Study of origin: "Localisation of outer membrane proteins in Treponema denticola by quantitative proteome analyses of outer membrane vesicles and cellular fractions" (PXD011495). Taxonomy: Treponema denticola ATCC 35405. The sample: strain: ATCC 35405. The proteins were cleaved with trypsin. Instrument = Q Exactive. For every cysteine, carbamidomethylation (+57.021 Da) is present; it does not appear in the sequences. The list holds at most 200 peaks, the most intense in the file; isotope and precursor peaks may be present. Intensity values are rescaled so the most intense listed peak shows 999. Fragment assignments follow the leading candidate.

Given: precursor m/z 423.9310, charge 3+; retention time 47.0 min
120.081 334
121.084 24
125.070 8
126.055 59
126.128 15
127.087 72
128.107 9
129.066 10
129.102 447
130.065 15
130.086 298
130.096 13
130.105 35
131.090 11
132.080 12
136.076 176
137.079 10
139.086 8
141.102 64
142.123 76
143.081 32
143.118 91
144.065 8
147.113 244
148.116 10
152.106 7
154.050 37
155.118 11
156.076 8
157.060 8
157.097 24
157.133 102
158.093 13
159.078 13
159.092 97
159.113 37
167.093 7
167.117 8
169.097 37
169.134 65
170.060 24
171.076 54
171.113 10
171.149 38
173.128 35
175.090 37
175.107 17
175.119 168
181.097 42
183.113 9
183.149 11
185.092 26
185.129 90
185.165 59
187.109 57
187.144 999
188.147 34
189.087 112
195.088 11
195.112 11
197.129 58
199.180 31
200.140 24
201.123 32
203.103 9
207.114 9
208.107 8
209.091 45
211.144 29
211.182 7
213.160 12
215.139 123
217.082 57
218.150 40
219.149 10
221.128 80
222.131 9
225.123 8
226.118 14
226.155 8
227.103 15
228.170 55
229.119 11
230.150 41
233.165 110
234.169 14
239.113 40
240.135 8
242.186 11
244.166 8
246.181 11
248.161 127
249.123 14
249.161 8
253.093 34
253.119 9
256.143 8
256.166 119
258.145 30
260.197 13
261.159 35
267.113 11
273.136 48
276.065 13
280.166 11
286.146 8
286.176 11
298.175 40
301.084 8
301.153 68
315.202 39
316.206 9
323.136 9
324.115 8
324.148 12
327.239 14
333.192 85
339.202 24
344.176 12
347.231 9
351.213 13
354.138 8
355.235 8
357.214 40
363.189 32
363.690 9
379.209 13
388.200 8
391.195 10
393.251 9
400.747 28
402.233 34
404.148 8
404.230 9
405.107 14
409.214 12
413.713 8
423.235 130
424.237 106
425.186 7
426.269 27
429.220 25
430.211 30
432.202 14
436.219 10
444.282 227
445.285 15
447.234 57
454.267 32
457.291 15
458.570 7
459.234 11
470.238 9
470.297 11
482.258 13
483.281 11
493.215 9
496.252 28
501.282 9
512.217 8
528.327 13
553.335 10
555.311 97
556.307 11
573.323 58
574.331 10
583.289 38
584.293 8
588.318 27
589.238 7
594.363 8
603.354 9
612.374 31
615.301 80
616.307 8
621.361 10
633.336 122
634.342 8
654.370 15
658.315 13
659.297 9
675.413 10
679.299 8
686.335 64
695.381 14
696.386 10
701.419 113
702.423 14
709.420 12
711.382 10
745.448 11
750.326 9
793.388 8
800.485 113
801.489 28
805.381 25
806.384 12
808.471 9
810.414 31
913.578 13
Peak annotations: 129.10 -> y1-H2O | 130.09 -> y1-NH3 | 131.09 -> y1-NH3 isotope | 147.11 -> y1 | 148.12 -> y1 isotope | 187.14 -> a2 | 188.15 -> a2 isotope | 197.13 -> b2-H2O | 215.14 -> b2 | 230.15 -> y2-H2O | 248.16 -> y2 | 256.17 -> int. LAA | 280.17 -> int. PVT-H2O | 286.18 -> b3 | 298.18 -> int. PVT | 339.20 -> b4-H2O | 347.23 -> y3 | 351.21 -> y6++ | 355.24 -> int. AAIV | 357.21 -> b4 | 400.75 -> y7++ | 426.27 -> y4-H2O | 444.28 -> y4 | 445.29 -> y4 isotope | 454.27 -> int. VKEP | 457.29 -> y8++ | 470.30 -> b5 | 528.33 -> y10++ | 553.34 -> b11-H2O++ | 555.31 -> y5-H2O | 573.32 -> y5 | 574.33 -> y5 isotope | 701.42 -> y6 | 702.42 -> y6 isotope | 800.49 -> y7 | 801.49 -> y7 isotope | 913.58 -> y8
ID: TLAAIVKEPVTK, probability 99%
Mods: none | Chemical formula: C58H104N14O17 | Calculated mass: 1268.7704 Da | Share of listed intensity explained: 42% | Cleavages seen: 10 of 11 | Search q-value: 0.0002 | Taxon: Treponema denticola | Measured neutral mass: 1268.771 Da | Residues whose order the peaks leave open: T1-L2